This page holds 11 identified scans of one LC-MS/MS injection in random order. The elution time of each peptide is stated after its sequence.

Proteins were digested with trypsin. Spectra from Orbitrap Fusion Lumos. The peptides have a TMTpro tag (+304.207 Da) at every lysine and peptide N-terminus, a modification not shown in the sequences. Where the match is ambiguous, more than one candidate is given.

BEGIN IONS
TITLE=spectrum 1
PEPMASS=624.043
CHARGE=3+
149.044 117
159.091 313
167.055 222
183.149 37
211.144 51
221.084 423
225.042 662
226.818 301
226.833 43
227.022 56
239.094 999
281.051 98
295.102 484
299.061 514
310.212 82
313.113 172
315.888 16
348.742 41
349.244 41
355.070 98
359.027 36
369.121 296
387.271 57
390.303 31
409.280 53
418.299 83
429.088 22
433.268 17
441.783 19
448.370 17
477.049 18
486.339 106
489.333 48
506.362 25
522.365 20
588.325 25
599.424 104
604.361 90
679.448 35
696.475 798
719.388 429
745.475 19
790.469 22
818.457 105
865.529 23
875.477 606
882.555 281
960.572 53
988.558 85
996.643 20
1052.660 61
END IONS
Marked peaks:
387.271 → y3
486.339 → y4
599.424 → y5
696.475 → y6
348.742 → y6++
882.555 → y7
441.783 → y7++
1052.660 → y9
418.299 → b1
489.333 → b2
604.361 → b3
719.388 → b4
818.457 → b5
875.477 → b6
988.558 → b7
679.448 → y6-NH3
865.529 → y7-NH3
433.268 → y7-NH3++
390.303 → a1
960.572 → a7
310.212 → PLV internal
409.280 → PLVV internal
522.365 → PLVVI internal
159.091 → imm(W)
Proposed peptides: {"LADDVGIWPLVVIR": 0.99}
RT: 93.7 min

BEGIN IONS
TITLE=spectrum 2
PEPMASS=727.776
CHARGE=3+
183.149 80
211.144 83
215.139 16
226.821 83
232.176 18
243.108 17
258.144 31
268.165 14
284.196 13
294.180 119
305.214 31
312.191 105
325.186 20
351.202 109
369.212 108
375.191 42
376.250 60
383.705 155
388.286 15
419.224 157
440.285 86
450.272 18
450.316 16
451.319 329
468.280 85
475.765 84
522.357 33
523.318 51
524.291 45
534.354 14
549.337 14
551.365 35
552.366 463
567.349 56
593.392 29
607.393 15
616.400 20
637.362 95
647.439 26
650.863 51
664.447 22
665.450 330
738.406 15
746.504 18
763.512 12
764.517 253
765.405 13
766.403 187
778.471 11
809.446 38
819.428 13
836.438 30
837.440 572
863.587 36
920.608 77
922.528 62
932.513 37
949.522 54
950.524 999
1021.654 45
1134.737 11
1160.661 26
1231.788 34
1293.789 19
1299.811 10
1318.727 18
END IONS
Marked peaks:
451.319 → y1
552.366 → y2
665.450 → y3
764.517 → y4
863.587 → y5
920.608 → y6
1021.654 → y7
1134.737 → y8
1231.788 → y9
616.400 → y9++
376.250 → b1
523.318 → b2
637.362 → b3
766.403 → b4
837.440 → b5
950.524 → b6
1160.661 → b8
1318.727 → b10
534.354 → y2-H2O
647.439 → y3-H2O
746.504 → y4-H2O
607.393 → y9-H2O++
819.428 → b5-H2O
932.513 → b6-H2O
738.406 → a4
809.446 → a5
922.528 → a6
183.149 → LP-CO internal
211.144 → LP internal
215.139 → LT internal
258.144 → TGV internal
294.180 → PLT-H2O internal
312.191 → PLT internal
369.212 → PLTG internal
468.280 → PLTGV internal
567.349 → PLTGVV internal
305.214 → tag ion
Proposed peptides: {"AFNEALPLTGVVLTK": 0.99}
RT: 87.8 min

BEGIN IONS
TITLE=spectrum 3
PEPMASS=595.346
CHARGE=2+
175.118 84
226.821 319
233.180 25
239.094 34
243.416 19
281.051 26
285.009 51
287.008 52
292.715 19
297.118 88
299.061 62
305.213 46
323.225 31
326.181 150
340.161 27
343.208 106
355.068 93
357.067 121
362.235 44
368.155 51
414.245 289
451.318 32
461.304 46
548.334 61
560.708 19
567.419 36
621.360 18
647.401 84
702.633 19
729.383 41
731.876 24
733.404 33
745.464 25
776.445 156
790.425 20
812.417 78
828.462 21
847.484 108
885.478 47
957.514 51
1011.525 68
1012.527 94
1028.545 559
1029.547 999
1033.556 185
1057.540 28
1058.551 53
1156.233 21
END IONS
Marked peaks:
175.118 → y1
343.208 → y3
414.245 → y4
729.383 → y7
828.462 → y8
362.235 → b1
461.304 → b2
548.334 → b3
647.401 → b4
776.445 → b5
847.484 → b6
326.181 → y3-NH3
305.213 → tag ion
Proposed peptides: {"GVSVEAPAR": 0.99}
RT: 41.0 min

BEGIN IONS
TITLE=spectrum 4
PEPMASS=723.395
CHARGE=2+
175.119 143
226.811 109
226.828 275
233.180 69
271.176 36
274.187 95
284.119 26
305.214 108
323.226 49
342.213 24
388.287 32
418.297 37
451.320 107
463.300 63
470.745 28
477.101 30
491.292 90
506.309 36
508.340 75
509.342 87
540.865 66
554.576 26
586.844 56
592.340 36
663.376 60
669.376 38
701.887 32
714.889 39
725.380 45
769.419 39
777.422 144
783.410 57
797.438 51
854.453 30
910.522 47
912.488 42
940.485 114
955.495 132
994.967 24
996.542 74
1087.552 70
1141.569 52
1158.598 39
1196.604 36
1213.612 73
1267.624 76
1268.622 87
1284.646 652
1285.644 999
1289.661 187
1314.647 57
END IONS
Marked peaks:
175.119 → y1
506.309 → y4
669.376 → y5
783.410 → y6
854.453 → y7
955.495 → y8
491.292 → b1
592.340 → b2
663.376 → b3
777.422 → b4
940.485 → b5
1087.552 → b6
1158.598 → b7
271.176 → y2-NH3
342.213 → y3-NH3
1141.569 → b7-NH3
463.300 → a1
912.488 → a5
714.889 → parent-NH3++
305.214 → tag ion
Proposed peptides: {"WTANYFALR": 0.99}
RT: 79.2 min

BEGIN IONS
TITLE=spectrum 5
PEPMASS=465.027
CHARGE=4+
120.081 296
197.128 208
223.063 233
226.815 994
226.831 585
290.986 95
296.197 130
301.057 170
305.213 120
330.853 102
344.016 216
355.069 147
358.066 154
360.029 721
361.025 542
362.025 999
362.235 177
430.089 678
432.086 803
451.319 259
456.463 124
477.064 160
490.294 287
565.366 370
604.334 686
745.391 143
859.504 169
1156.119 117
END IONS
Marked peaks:
451.319 → y1
565.366 → y2
859.504 → y4
362.235 → b1
490.294 → b2
604.334 → b3
296.197 → VPV internal
120.081 → imm(F)
305.213 → tag ion
Proposed peptides: {"GQNVPVVFFNK": 0.99}
RT: 78.5 min

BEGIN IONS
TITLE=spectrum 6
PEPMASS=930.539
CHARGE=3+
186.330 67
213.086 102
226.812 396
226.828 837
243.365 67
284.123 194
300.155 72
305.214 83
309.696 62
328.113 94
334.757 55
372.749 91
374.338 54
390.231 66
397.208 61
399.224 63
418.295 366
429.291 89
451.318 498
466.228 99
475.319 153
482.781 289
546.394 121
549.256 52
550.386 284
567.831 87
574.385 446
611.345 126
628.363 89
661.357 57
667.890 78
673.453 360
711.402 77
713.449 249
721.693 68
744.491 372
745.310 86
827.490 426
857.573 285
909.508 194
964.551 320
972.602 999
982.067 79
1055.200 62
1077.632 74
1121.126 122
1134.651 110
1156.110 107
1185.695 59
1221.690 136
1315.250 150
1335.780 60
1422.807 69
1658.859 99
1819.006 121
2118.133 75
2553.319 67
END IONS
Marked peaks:
451.318 → y1
550.386 → y2
713.449 → y3
827.490 → y4
964.551 → y5
482.781 → y5++
1077.632 → y6
1134.651 → y7
567.831 → y7++
1221.690 → y8
611.345 → y8++
667.890 → y9++
711.402 → y10++
909.508 → y14++
418.295 → b1
475.319 → b2
574.385 → b3
673.453 → b4
744.491 → b5
857.573 → b6
972.602 → b7
982.067 → b17++
546.394 → a3
213.086 → DP internal
284.123 → PDA internal
300.155 → ALD internal
328.113 → DPD internal
397.208 → ALDP internal
399.224 → VALD internal
305.214 → tag ion
Proposed peptides: {"LGVVALDPDALSISGLHNYVK": 0.99}
RT: 87.5 min

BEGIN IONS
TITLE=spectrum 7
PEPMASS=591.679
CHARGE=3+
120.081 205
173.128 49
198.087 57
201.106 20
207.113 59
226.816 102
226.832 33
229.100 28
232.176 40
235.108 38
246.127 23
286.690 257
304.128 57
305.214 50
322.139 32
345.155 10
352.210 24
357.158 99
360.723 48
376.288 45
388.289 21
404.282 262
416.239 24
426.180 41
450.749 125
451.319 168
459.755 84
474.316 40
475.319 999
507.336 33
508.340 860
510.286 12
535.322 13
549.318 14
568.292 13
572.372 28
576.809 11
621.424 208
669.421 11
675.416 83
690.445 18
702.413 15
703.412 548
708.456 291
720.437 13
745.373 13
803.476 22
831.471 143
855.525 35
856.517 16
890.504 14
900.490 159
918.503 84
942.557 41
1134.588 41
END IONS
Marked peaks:
451.319 → y1
508.340 → y2
621.424 → y3
708.456 → y4
855.525 → y5
942.557 → y6
404.282 → b1
475.319 → b2
572.372 → b3
703.412 → b4
831.471 → b5
918.503 → b6
690.445 → y4-H2O
900.490 → b6-H2O
1134.588 → b8-H2O
376.288 → a1
675.416 → a4
803.476 → a5
890.504 → a6
201.106 → PM-CO internal
207.113 → SF-CO internal
229.100 → PM internal
235.108 → SF internal
304.128 → SFS-H2O internal
322.139 → SFS internal
357.158 → PMQ internal
120.081 → imm(F)
305.214 → tag ion
Proposed peptides: {"VAPMQSFSLGK": 0.99}
RT: 75.0 min

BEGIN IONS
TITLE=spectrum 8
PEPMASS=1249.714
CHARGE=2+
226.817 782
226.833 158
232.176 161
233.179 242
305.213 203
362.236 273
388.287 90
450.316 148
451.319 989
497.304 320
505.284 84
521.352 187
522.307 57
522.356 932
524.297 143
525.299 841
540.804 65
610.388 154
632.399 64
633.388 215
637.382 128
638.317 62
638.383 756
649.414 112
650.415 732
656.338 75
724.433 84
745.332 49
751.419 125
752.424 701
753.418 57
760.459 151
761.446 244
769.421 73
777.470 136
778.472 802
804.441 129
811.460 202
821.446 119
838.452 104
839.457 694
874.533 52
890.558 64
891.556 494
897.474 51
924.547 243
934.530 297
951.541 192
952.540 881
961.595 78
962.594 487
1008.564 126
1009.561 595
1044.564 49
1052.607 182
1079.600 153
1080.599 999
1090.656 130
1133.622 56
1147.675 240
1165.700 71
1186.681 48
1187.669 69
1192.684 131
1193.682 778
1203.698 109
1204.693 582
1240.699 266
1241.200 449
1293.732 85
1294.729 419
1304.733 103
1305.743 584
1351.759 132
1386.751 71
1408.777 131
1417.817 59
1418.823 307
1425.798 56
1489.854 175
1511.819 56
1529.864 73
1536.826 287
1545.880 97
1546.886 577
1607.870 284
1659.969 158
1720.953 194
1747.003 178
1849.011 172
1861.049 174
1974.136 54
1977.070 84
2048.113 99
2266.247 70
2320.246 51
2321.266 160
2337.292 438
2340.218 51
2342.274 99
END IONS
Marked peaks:
451.319 → y1
522.356 → y2
650.415 → y3
778.472 → y4
891.556 → y5
962.594 → y6
1090.656 → y7
1147.675 → y8
1204.693 → y9
1305.743 → y10
1418.823 → y11
1489.854 → y12
1546.886 → y13
1659.969 → y14
1747.003 → y15
1861.049 → y16
1974.136 → y17
362.236 → b1
525.299 → b2
638.383 → b3
752.424 → b4
839.457 → b5
952.540 → b6
1009.561 → b7
1080.599 → b8
1193.682 → b9
1294.729 → b10
1351.759 → b11
1408.777 → b12
1536.826 → b13
1607.870 → b14
1720.953 → b15
1849.011 → b16
1977.070 → b17
2048.113 → b18
633.388 → y3-NH3
760.459 → y4-H2O
761.446 → y4-NH3
874.533 → y5-NH3
1187.669 → y9-NH3
1529.864 → y13-NH3
821.446 → b5-H2O
934.530 → b6-H2O
497.304 → a2
610.388 → a3
724.433 → a4
811.460 → a5
924.547 → a6
1052.607 → a8
1240.699 → parent-H2O++
1241.200 → parent-NH3++
305.213 → tag ion
Proposed peptides: {"GYINSLGALTGGQALQQAK": 0.99}
RT: 79.3 min

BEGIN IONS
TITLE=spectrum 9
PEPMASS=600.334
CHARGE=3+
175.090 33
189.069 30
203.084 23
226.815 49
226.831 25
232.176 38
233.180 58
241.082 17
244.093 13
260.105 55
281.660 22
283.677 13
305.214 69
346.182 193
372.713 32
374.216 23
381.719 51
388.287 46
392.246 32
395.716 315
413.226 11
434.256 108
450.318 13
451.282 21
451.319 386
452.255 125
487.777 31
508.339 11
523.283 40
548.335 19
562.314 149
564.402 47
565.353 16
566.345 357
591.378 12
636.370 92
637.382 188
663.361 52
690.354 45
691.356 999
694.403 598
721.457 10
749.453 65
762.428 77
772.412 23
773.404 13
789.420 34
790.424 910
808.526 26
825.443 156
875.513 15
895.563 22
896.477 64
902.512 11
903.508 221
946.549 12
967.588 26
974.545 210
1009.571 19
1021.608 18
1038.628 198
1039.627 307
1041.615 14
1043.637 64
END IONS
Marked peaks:
451.319 → y1
566.345 → y2
283.677 → y2++
637.382 → y3
694.403 → y4
825.443 → y5
413.226 → y5++
896.477 → y6
1009.571 → y7
434.256 → b1
562.314 → b2
691.356 → b3
790.424 → b4
903.508 → b5
974.545 → b6
548.335 → y2-H2O
772.412 → b4-H2O
773.404 → b4-NH3
663.361 → a3
762.428 → a4
875.513 → a5
946.549 → a6
175.090 → AM-CO internal
189.069 → MG internal
203.084 → AM internal
244.093 → GAD internal
260.105 → AMG internal
305.214 → tag ion
Proposed peptides: {"EQEVLAMGADK": 0.99}
RT: 62.7 min

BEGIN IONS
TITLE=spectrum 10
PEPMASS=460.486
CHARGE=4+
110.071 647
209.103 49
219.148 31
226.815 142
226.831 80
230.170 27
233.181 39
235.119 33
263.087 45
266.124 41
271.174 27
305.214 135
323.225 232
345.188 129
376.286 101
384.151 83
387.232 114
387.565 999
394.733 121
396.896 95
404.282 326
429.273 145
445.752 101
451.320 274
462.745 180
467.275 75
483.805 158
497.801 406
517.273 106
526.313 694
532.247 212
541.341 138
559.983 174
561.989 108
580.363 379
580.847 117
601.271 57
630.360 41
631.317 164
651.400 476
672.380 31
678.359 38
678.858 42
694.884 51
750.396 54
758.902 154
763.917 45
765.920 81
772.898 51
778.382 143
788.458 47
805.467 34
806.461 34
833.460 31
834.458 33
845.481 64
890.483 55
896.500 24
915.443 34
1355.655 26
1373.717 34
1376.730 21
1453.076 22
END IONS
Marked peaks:
532.247 → y4
631.317 → y5
778.382 → y6
915.443 → y7
601.271 → y10++
404.282 → b1
541.341 → b2
271.174 → b2++
462.745 → b6++
376.286 → a1
384.151 → PGND internal
110.071 → imm(H)
305.214 → tag ion
Proposed peptides: {"VHPGNDHFVQNDR": 0.99}
RT: 33.6 min

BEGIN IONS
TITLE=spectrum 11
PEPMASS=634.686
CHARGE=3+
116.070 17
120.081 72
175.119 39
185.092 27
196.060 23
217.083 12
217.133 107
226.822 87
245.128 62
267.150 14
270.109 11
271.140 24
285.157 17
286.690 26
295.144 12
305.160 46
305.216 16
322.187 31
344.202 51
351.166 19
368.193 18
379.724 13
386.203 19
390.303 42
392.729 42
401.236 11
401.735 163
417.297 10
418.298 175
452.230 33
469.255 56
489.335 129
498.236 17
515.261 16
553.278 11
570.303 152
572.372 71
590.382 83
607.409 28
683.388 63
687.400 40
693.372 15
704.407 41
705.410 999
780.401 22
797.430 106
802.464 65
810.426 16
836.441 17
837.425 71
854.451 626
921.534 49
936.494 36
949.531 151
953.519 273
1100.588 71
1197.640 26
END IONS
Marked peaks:
175.119 → y1
322.187 → y2
469.255 → y3
570.303 → y4
683.388 → y5
797.430 → y6
854.451 → y7
953.519 → y8
1100.588 → y9
1197.640 → y10
418.298 → b1
489.335 → b2
590.382 → b3
705.410 → b4
802.464 → b5
949.531 → b6
305.160 → y2-NH3
452.230 → y3-NH3
553.278 → y4-NH3
780.401 → y6-NH3
836.441 → y7-H2O
837.425 → y7-NH3
936.494 → y8-NH3
572.372 → b3-H2O
687.400 → b4-H2O
390.303 → a1
921.534 → a6
217.083 → TD internal
217.133 → PF-CO internal
245.128 → PF internal
267.150 → FF-CO internal
271.140 → VGN internal
285.157 → GNL internal
295.144 → FF internal
386.203 → GNLT internal
515.261 → PFVGN internal
120.081 → imm(F)
305.216 → tag ion
Proposed peptides: {"IATDPFVGNLTFFR": 0.99}
RT: 89.8 min